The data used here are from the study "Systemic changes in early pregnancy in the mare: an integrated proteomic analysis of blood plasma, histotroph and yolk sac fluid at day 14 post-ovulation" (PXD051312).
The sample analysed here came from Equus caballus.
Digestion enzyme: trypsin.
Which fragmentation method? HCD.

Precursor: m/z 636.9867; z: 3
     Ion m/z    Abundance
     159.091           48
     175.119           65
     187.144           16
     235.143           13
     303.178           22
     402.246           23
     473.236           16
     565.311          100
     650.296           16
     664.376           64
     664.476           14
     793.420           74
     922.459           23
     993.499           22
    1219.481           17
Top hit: DTKQKWEAEEVYVQR
Confidence in the match: 0.99
Alternatives: n/a
Error: +0.3 ppm | Intensity explained: 86% | Source protein: Zinc-alpha-2-glycoprotein (AZGP1, A0A3Q2I8Y6) | Protein's organism: Equus caballus | Observed mass: 1907.938 Da | Residues whose order the peaks leave open: D1-Q4, K5-E7
Annotated peaks:
| m/z | ion |
|---|---|
| 159.091 | immonium W |
| 175.119 | y1 |
| 303.178 | y2 |
| 402.246 | y3 |
| 473.236 | b4 |
| 565.311 | y4 |
| 664.376 | y5 |
| 793.420 | y6 |
| 922.459 | y7 |
| 993.499 | y8 |